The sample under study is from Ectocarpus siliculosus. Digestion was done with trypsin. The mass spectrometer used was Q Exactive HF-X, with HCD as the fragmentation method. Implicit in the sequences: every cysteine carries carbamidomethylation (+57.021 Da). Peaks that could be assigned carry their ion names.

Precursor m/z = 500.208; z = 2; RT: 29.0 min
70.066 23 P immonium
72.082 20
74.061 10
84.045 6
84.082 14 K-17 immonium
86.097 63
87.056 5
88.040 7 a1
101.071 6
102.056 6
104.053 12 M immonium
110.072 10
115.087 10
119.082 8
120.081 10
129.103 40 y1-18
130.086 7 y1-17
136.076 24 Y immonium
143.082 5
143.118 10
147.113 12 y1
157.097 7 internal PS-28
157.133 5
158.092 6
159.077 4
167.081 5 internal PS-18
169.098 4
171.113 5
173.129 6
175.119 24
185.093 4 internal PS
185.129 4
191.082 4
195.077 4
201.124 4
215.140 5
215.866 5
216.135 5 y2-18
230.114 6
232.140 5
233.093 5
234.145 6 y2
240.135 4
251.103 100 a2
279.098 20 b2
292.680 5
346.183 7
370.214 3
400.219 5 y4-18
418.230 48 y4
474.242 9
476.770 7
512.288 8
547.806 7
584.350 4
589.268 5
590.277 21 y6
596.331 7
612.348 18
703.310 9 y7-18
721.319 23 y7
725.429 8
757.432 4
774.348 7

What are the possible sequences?
DYMGDPSSK (99%)
Probable co-eluting peptide: GGRVEIIANDQGNR [z=3] - 175.119 [y1], 346.183 [y3], 474.242 [y4], 589.268 [y5], 612.348 [b6], 725.429 [b7], 774.348 [y7]